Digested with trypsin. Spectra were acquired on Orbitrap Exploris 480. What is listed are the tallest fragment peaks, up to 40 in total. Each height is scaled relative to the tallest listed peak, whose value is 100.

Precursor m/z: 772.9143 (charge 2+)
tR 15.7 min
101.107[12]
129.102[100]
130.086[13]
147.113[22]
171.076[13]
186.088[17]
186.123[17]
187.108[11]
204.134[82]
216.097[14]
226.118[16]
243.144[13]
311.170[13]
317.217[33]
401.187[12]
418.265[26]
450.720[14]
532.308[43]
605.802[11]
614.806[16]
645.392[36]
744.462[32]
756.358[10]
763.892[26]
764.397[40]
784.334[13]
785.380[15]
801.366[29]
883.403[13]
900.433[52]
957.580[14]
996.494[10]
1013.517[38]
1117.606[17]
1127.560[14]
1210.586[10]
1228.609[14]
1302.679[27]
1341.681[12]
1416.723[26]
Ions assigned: 147.113: y1; 204.134: y2; 317.217: y3; 418.265: y4; 532.308: y5; 645.392: y6; 744.462: y7; 1117.606: y10; 1302.679: y13; 1416.723: y14; 243.144: b2; 801.366: b8; 401.187: b8++; 900.433: b9; 450.720: b9++; 1013.517: b10; 1127.560: b11; 1228.609: b12; 614.806: b12++; 1341.681: b13; 129.102: y1-H2O; 130.086: y1-NH3; 186.123: y2-H2O; 187.108: y2-NH3; 226.118: b2-NH3; 784.334: b8-NH3; 883.403: b9-NH3; 996.494: b10-NH3; 1210.586: b12-H2O; 605.802: b12-H2O++; 101.107: a1; 764.397: precursor-NH3++; 186.088: internal-GGA; 216.097: internal-NT
Proposed sequence: KNGGAC(cam)NVVINTLGK 99%
Monoisotopic mass: 1543.8141 Da
Backbone bonds with an ion: 10 of 14
Neutral mass: 1543.814 Da